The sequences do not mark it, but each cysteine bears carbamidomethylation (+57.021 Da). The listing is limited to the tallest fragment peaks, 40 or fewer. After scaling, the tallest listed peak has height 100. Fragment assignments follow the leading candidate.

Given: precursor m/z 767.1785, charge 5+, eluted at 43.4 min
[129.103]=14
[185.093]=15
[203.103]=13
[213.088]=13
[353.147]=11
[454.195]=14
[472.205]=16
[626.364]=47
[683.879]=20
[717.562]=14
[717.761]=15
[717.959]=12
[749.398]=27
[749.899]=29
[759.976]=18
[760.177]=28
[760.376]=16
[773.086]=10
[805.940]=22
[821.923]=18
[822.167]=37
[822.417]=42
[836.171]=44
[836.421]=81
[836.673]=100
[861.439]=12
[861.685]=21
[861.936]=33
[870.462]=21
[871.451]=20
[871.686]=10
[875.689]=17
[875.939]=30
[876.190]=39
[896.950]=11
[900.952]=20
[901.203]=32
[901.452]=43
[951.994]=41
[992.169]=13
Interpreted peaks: 626.36 (y12++), 683.88 (y13++ +D), 749.40 (y14++ +M), 805.94 (y15++ +I), 870.46 (y16++ +E), 951.99 (y17++ +Y), 992.17 (y26+++), 213.09 (b2-H2O+), 472.21 (b5-H2O+), 203.10 (a2+), 749.90 (y14++ isotope)
Match: ETTGTGPNVYHENDTIAKYEIMDGAPVRGESIPIR selected as M+1, 55%
Precursor neutral mass: 3830.856 Da (M+1 peak)

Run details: Sample organism: Homo sapiens. The proteins had been digested by trypsin. Precursor fragmentation: HCD.